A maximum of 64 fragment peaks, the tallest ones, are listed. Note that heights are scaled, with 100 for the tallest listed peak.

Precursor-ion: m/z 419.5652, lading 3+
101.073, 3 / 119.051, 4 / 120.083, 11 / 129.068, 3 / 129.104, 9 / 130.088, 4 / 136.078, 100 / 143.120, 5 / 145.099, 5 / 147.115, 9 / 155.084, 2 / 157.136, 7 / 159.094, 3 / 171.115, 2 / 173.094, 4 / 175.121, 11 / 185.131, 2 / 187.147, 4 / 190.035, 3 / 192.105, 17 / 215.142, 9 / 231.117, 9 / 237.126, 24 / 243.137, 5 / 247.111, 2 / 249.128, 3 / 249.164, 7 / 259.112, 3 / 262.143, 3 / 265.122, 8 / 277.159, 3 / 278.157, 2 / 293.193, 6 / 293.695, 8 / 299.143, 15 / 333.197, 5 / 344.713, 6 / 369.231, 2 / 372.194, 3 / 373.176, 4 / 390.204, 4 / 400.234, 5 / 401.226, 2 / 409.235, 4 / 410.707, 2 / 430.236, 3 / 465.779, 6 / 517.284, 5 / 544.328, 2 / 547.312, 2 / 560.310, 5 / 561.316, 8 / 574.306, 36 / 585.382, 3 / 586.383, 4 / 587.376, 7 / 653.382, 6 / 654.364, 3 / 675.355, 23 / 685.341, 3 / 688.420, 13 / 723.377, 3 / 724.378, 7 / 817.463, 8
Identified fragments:
136.078  Imm-Y
175.121  y1+
299.143  a2+
344.713  y6++
400.234  y7-H2O++
409.235  y7++
465.779  y8++
547.312  y9++
587.376  y5+
688.420  y6+
817.463  y7+
Sequences that fit:
#1 YYLETGNIKR: almost certain
Theoretical neutral mass: 1255.6561 Da
Precursor error: +14.0 ppm
Intensity explained: 35%
From protein: D-3-phosphoglycerate dehydrogenase (RAK27_00855, A0AAW9JU40)
Position in protein: 294-303
Organism: Carnobacterium maltaromaticum
Order taken from the database: G6-K9

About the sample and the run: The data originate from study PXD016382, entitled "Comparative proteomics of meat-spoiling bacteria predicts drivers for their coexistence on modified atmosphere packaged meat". Conditions of this sample: material: bacterial cells; medium: meat simulation medium; time: exponential growth phase. Proteolysis: trypsin. MS instrument: Q Exactive HF-X | fragmentation: HCD.